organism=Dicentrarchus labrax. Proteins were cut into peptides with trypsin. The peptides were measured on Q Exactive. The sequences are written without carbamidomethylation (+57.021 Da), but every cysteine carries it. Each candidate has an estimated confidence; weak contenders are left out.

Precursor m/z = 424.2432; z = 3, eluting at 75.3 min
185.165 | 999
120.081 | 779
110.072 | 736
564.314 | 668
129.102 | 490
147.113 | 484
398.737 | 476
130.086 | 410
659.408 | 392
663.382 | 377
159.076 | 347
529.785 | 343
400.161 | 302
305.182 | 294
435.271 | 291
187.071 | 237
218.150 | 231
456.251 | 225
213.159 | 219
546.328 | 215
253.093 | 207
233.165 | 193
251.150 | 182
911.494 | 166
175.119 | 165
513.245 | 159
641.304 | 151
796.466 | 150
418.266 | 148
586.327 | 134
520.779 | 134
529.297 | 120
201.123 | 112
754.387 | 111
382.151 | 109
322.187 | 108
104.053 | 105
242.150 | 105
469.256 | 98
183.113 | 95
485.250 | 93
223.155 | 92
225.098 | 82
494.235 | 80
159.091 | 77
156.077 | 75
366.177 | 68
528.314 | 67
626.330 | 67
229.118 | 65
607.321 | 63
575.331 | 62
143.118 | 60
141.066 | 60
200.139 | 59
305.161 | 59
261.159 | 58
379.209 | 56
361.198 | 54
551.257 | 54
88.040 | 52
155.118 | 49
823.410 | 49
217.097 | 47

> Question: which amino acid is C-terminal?
Lysine (K).

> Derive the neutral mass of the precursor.
1269.708 Da, found by subtracting 1.00728 from the m/z and multiplying the difference by 3.

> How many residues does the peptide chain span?
Residues: 11.

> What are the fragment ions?
88.040 -> immonium D; 110.072 -> immonium H; 120.081 -> immonium F; 129.102 -> y1-H2O+; 130.086 -> y1-NH3+; 141.066 -> int SA-H2O; 147.113 -> y1+; 159.076 -> int SA; 185.165 -> a2+; 200.139 -> y2-H2O+; 201.123 -> y2-NH3+; 213.159 -> b2+; 218.150 -> y2+; 223.155 -> int HL-CO; 225.098 -> int DH-CO; 233.165 -> int LF-CO; 242.150 -> int LQ; 251.150 -> int HL; 253.093 -> int DH; 261.159 -> int LF; 305.182 -> y3+; 366.177 -> int DHL; 379.209 -> int HLQ; 398.737 -> y7++; 400.161 -> int FDH; 418.266 -> y4+; 456.251 -> y8++; 494.235 -> int DHLQ; 513.245 -> int LFDH; 520.779 -> y9-H2O++; 528.314 -> y5-H2O+; 529.297 -> y5-NH3+; 529.785 -> y9++; 546.328 -> y5+; 586.327 -> y10++; 659.408 -> y6+; 796.466 -> y7+; 911.494 -> y8+

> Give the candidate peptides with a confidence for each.
VLFDHLQLSAK
ID confidence: very strong

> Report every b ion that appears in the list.
b2.

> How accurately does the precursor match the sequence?
m/z calculated: 424.2433. Resulting error: -0.3 ppm.

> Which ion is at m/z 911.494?
What appears at m/z 911.494 is y8+, namely the last 8 residues (DHLQLSAK), charge 1+.